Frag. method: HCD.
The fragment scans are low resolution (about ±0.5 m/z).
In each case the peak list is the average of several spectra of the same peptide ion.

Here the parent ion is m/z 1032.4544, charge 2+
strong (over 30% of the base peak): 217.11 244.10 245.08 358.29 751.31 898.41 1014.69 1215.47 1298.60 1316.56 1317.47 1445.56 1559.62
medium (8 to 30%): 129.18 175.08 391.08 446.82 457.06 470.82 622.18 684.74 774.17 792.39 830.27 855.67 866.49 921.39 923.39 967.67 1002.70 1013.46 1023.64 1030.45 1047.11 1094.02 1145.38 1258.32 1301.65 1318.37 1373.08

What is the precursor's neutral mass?
The value is 2062.894 Da, the product of (m/z − 1.00728) and 2.

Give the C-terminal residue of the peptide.
It is arginine (R).

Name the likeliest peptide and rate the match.
IMLFNETSDDFEFNADR [almost certain, 99%]

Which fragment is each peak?
175.08 y1, 622.18 y5, 751.31 y6, 898.41 y7, 1013.46 y8, 1215.47 y10, 1316.56 y11, 1445.56 y12, 1559.62 y13, 245.08 b2, 358.29 b3, 217.11 a2, 1023.64 precursor-H2O 2+, 1317.47 y11 isotope